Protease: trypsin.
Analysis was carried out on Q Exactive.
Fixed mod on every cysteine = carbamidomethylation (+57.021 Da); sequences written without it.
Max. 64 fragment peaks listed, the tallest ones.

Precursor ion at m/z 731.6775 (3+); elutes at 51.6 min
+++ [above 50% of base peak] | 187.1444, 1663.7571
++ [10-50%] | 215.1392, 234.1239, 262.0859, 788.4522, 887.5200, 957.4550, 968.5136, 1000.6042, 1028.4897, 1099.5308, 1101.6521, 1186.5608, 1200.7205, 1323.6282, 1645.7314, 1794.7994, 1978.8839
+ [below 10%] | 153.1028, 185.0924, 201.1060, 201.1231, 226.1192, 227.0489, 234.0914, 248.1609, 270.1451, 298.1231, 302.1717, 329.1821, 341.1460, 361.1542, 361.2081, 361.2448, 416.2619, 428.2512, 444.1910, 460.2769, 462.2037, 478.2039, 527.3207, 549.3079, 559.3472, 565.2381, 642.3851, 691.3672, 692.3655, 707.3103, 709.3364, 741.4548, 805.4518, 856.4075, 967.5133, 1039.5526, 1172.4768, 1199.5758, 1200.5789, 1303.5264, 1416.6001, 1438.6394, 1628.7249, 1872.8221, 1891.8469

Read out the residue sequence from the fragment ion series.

Neutral precursor mass: 2192.011 Da, from m/z 731.6775 at charge 3+.

y ladder as read from the C-terminus, with water plus a proton (19.018) as the base:
y2 248.1609: +229.1431 = a mass that would fit K + T
y3 361.2448: +113.0839 = L/I
y5 549.3079: +188.0631 = a mass that would fit G + M, or S + T
y6 709.3364: +160.0285 = C(+57.02)
y7 856.4075: +147.0711 = F
y8 957.4550: +101.0475 = T
y9 1028.4897: +71.0347 = A
y10 1099.5308: +71.0411 = A
y11 1186.5608: +87.0300 = S
y12 1323.6282: +137.0674 = H
y13 1438.6394: +115.0112 = D
y15 1663.7571: +225.1177 = a mass that would fit P + Q
y16 1794.7994: +131.0423 = M
y17 1891.8469: +97.0475 = P
y18 1978.8839: +87.0370 = S
Remaining mass between the last y ion and MH+: 214.13 = a mass that would fit L/I + T

For the b series, read from the N-terminus and start from a proton (1.007):
b2 215.1392: +214.1319 = a mass that would fit L/I + T
b3 302.1717: +87.0325 = S

Putting the steps together: [214.1319]SPM[225.1177]DHSAATFC[188.0631]L[229.1431]. This is not a full sequence. L = Leu or Ile.

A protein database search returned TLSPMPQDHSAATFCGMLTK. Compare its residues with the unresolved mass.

Gap 214.1319 -> TL (214.132)
Gap 225.1177 -> PQ (225.111)
Gap 188.0631 -> GM (188.062)
Gap 229.1431 -> TK (229.143)
Peptide mass: 2192.006 Da (calculated).

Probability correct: 99%
Marked peaks:
| m/z | ion |
|---|---|
| 248.1609 | y(2) |
| 361.2448 | y(3) |
| 549.3079 | y(5) |
| 709.3364 | y(6) |
| 856.4075 | y(7) |
| 957.4550 | y(8) |
| 1028.4897 | y(9) |
| 1099.5308 | y(10) |
| 1186.5608 | y(11) |
| 1323.6282 | y(12) |
| 1438.6394 | y(13) |
| 1663.7571 | y(15) |
| 1794.7994 | y(16) |
| 1891.8469 | y(17) |
| 1978.8839 | y(18) |
| 215.1392 | b(2) |
| 302.1717 | b(3) |
| 187.1444 | a(2) |
| 185.0924 | internal SP |
| 201.1231 | internal LS |
| 226.1192 | internal PQ |
| 341.1460 | internal PQD |
| 478.2039 | internal PQDH |
| 565.2381 | internal PQDHS |
Probably mixed in: TCVTLVTQVVVDK (2+), giving b(2) 262.0859, b(3) 361.1542, y(3) 361.2081, y(4) 460.2769, b(4) 462.2037, y(5) 559.3472, y(7) 788.4522, y(8) 887.5200, y(9) 1000.6042, y(10) 1101.6521, y(11) 1200.7205